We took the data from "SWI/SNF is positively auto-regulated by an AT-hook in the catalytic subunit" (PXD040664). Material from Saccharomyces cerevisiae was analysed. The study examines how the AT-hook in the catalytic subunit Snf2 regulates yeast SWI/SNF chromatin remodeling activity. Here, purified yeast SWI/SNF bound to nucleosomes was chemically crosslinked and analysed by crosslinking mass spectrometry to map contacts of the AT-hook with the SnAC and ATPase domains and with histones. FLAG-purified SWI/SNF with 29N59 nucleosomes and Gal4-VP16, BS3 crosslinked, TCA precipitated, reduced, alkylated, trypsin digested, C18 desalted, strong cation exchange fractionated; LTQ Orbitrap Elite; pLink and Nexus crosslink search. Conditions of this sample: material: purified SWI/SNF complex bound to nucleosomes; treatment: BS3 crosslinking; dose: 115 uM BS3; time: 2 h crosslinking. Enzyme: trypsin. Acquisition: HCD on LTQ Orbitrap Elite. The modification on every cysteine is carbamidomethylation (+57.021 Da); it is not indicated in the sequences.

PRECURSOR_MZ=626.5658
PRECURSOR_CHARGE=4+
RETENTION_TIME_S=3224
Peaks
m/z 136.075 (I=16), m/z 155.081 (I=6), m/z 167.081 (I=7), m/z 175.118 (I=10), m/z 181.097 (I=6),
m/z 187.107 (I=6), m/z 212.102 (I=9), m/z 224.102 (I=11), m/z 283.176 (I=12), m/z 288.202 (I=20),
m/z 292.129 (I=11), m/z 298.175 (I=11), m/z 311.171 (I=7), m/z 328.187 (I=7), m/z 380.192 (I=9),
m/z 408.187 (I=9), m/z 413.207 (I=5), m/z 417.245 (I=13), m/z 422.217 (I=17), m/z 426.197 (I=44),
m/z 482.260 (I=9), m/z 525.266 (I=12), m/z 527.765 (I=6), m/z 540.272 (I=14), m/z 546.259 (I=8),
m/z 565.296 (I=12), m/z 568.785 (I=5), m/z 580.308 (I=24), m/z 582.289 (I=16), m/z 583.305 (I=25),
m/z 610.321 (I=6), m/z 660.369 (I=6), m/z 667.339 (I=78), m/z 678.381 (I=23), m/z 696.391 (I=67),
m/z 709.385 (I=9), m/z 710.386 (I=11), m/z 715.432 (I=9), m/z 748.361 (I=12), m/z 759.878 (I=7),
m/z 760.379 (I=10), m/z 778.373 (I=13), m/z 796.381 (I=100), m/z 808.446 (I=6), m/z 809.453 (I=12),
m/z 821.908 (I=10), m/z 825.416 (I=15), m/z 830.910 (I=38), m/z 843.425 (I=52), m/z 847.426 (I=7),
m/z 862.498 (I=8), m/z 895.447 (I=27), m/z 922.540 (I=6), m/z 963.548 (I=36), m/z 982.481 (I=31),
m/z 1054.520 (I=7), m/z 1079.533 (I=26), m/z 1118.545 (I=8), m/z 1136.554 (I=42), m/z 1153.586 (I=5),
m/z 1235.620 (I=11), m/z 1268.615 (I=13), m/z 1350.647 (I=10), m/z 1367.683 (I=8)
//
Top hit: TPVPSTLM[Oxidation]PGGVDVGPSVESYELR
Assignment confidence: probable
Modified residues: oxidation on M8
Monoisotopic mass: 2502.2312 Da
Error: +1.2 ppm
Explained intensity: 77%
Bond coverage: 18 of 23
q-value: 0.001
Observed mass: 2502.234 Da
Peaks accounted for: 136.08 -> Imm-Y, 155.08 -> int PG, 175.12 -> y1, 181.10 -> b2-H2O, 187.11 -> int SV, 212.10 -> int PGG, 288.20 -> y2, 298.18 -> b3, 311.17 -> int PGGV, 417.25 -> y3, 426.20 -> int PGGVD, 482.26 -> b5, 525.27 -> int PGGVDV, 540.27 -> y9 2+, 546.26 -> int PSTLM[Oxidation], 565.30 -> b6-H2O, 568.79 -> y10 2+, 580.31 -> y4, 583.31 -> b6, 667.34 -> y5, 678.38 -> b7-H2O, 696.39 -> b7, 778.37 -> y6-H2O, 796.38 -> y6, 821.91 -> y16-H2O 2+, 825.42 -> b8-H2O, 830.91 -> y16 2+, 843.43 -> b8, 895.45 -> y7, 982.48 -> y8, 1054.52 -> b11, 1079.53 -> y9, 1118.55 -> y10-H2O, 1136.55 -> y10, 1153.59 -> b12, 1235.62 -> y11, 1268.62 -> b13, 1350.65 -> y12, 1367.68 -> b14